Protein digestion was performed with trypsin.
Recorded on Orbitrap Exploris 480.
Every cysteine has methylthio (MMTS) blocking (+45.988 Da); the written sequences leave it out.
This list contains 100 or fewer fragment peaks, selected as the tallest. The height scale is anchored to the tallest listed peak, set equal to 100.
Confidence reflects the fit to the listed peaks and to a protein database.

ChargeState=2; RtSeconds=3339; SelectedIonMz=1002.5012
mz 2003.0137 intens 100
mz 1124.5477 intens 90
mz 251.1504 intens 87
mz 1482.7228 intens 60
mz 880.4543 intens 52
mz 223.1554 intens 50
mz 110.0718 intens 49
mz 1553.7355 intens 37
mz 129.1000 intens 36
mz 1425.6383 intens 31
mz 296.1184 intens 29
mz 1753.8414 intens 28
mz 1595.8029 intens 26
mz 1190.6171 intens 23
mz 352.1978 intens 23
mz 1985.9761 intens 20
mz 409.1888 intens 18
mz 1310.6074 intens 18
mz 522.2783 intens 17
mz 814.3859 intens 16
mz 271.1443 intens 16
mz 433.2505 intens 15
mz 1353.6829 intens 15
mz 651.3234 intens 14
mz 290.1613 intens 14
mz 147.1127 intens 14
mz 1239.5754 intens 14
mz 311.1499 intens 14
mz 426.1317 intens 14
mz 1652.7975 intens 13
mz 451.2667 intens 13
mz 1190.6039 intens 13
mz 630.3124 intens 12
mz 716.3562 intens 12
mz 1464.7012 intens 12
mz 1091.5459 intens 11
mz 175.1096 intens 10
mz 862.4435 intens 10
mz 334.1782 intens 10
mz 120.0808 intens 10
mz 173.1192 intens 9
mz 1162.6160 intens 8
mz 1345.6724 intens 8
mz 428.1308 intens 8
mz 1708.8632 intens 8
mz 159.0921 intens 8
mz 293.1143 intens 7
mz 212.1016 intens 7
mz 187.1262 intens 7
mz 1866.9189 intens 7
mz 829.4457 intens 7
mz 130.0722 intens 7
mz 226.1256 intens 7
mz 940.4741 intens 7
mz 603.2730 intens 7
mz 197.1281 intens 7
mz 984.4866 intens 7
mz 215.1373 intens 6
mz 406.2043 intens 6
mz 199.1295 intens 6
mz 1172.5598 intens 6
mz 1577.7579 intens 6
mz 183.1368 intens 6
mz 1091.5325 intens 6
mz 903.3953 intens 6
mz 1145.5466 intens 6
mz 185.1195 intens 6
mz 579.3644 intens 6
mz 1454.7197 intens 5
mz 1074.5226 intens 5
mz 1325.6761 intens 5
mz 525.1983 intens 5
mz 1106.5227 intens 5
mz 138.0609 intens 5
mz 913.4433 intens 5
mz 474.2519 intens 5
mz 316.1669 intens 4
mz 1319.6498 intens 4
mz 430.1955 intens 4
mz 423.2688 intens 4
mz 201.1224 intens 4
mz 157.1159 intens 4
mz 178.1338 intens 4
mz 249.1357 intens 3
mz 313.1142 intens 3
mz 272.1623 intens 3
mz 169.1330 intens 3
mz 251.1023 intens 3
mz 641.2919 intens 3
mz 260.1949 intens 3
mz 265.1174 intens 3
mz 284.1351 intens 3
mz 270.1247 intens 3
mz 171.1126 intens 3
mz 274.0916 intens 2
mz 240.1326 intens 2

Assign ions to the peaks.
147.1127 is y1 +K, 409.1888 is y3 +LC, 522.2783 is y4 +L, 651.3234 is y5 +E, 814.3859 is y6 +Y, 913.4433 is y7 +V, 1124.5477 is y9 +PN, 1239.5754 is y10 +D, 1310.6074 is y11 +A, 1425.6383 is y12 +D, 1553.7355 is y13 +K, 1652.7975 is y14 +V, 1753.8414 is y15 +T, 1866.9189 is y16 +L, 251.1504 is b2 +HL, 352.1978 is b3 +T, 451.2667 is b4 +V, 579.3644 is b5 +K, 880.4543 is b8 +DAD, 1091.5459 is b10 +PN, 1190.6171 is b11 +V, 1353.6829 is b12 +Y, 1482.7228 is b13 +E, 1595.8029 is b14 +L, 1106.5227 is y9-H2O, 433.2505 is b4-H2O, 862.4435 is b8-H2O, 1074.5226 is b10-NH3, 1464.7012 is b13-H2O, 223.1554 is a2, 423.2688 is a4, 1162.6160 is a11, 1325.6761 is a12, 1454.7197 is a13, 197.1281 is int. LT-H2O, 201.1224 is int. TV, 212.1016 is int. PN, 215.1373 is int. LT, 265.1174 is int. YE-CO, 293.1143 is int. YE, 430.1955 is int. KDAD, 603.2730 is int. PNVYE, 716.3562 is int. PNVYEL, 110.0718 is imm H

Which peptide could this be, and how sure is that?
HLTVKDADPNVYELLCK
Certainty: 0.99

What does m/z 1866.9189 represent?
The peak at m/z 1866.9189 is the ion y16, which here means the last 16 residues (LTVKDADPNVYELLCK), charge 1+.

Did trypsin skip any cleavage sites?
Total missed: 1 (after K5).

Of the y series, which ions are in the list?
y1, y3, y4, y5, y6, y7, y9, y10, y11, y12, y13, y14, y15 and y16.